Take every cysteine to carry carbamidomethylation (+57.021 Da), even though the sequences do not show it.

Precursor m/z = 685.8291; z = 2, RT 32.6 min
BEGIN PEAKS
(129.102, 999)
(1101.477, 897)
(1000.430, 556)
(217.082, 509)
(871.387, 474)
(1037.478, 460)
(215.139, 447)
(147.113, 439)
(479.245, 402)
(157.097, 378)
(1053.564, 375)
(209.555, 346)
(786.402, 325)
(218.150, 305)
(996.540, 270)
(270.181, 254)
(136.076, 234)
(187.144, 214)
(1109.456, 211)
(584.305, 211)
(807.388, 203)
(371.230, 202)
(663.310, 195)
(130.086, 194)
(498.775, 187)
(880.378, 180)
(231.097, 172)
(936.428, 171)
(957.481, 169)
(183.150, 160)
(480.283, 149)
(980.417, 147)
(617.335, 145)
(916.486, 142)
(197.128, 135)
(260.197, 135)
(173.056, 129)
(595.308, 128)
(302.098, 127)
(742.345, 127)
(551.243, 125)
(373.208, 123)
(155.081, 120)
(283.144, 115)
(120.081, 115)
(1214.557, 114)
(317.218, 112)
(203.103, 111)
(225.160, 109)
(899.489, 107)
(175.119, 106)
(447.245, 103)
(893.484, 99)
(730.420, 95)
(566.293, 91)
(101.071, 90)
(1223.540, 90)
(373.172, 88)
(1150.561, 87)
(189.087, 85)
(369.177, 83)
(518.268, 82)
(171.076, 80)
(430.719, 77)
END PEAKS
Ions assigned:
ion	m/z
y1 +K	147.113
y2 +A	218.150
y3 +V	317.218
y4 +Y	480.283
y5 +D	595.308
y6 +M[Oxidation]	742.345
y7 +E	871.387
y8 +E	1000.430
y9 +T	1101.477
y9^2+	551.243
y10 +I	1214.557
b2 +GV	157.097
b3 +I	270.181
b4 +T	371.230
y1-NH3	130.086
y7-CH4SO	807.388
y8-CH4SO	936.428
y9-CH4SO	1037.478
y10-CH4SO	1150.561
a2	129.102
int. IT-CO	187.144
int. IT-H2O	197.128
int. TE-CO	203.103
int. IT	215.139
int. TE	231.097
imm Y	136.076
Putative peptide: GVITEEM[Oxidation]DYVAK
Match probability: 99%
PTMs: oxidation on M7
Chemical formula: C59H95N13O22S
Error: +0.1 ppm
Matched intensity: 55%
Bond coverage: 10 of 11
From protein: Phosphomethylpyrimidine synthase (thiC, Q55894)
Observed mass: 1369.644 Da
Order taken from the database: G1-V2

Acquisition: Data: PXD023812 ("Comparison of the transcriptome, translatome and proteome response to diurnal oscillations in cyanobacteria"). Taxon: Synechocystis sp. PCC 6803 substr. GT-I. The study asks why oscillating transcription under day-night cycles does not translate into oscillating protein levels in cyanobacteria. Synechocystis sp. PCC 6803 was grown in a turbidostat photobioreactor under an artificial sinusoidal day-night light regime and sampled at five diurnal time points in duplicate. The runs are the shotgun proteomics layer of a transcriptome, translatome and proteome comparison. Experimental condition: strain: PCC 6803 substrain GT-I; material: cells; medium: BG-11; setting: turbidostat photobioreactor, artificial day-night light regime, 7% CO2. Protease: trypsin. Fragmentation by HCD; spectra measured on Q Exactive HF.